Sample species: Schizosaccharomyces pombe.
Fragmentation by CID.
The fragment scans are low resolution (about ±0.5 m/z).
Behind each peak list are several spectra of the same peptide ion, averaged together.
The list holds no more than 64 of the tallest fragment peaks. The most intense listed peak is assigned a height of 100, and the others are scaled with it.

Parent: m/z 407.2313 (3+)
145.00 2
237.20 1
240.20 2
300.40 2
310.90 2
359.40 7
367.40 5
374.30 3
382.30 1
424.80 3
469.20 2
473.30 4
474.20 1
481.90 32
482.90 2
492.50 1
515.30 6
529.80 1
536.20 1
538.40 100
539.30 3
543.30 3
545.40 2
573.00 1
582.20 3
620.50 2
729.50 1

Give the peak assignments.
473.30 = y4 | 367.40 = y6++ +LF | 424.80 = y7++ +D | 481.90 = y8++ +N | 538.40 = y9++ +L | 469.20 = b5-H2O | 474.20 = y4 iso1

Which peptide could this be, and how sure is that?
* GSLNDLFVARK: secure

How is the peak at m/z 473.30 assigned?
The ion y4 gives the peak at m/z 473.30; it corresponds to the last 4 residues (VARK), charge 1+.

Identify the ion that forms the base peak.
The signal at m/z 538.40 corresponds to y9++, namely the last 9 residues (LNDLFVARK), charge 2+.